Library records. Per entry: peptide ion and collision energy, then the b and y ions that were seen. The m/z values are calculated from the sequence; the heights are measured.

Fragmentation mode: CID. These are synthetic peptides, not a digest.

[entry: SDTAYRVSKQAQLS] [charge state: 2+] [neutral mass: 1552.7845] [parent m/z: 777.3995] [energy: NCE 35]
Peak m/z	Height	annotation
304.114	4	b3
347.193	3	y3
375.151	3	b4
381.211	1	y7²⁺
397.196	1	b7²⁺
418.230	3	y4
440.712	5	b8²⁺
504.759	8	b9²⁺
508.796	3	y9²⁺
538.214	9	b5
546.288	7	y5
568.788	9	b10²⁺
590.328	7	y10²⁺
604.307	9	b11²⁺
625.846	14	y11²⁺
668.336	64	b12²⁺
674.383	9	y6
676.370	100	y12²⁺
694.315	24	b6
724.878	70	b13²⁺
733.884	14	y13²⁺
761.415	14	y7
793.384	22	b7
860.484	4	y8
880.416	42	b8
1008.511	24	b9
1016.585	4	y9
1136.569	20	b10
1179.648	4	y10
1207.607	16	b11
1250.685	3	y11
1335.665	3	b12

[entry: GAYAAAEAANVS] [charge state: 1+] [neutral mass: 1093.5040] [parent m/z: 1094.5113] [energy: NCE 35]
Peak m/z	Height	annotation
634.283	1	b7
705.320	4	b8
776.357	9	b9
890.400	7	b10
989.469	100	b11

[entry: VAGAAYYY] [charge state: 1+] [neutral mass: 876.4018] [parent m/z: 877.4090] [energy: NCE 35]
Peak m/z	Height	annotation
299.171	5	b4
345.145	4	y2
370.208	8	b5
508.208	6	y3
533.272	62	b6
579.245	5	y4
650.282	2	y5
696.335	100	b7
707.304	6	y6
778.341	1	y7

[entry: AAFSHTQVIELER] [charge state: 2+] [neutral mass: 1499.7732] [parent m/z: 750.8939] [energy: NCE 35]
Peak m/z	Height	annotation
290.150	2	b3
304.162	4	y2
308.148	2	b6²⁺
372.177	1	b7²⁺
377.182	2	b4
417.246	17	y3
514.241	13	b5
542.775	1	b10²⁺
546.288	26	y4
562.807	33	y9²⁺
606.323	32	y10²⁺
615.289	19	b6
659.372	36	y5
679.857	50	y11²⁺
715.375	9	y12²⁺
743.347	9	b7
758.441	27	y6
842.416	19	b8
886.499	49	y7
955.500	20	b9
987.547	100	y8
1084.542	14	b10
1124.606	28	y9
1197.626	6	b11
1211.638	15	y10
1326.669	10	b12
1358.706	1	y11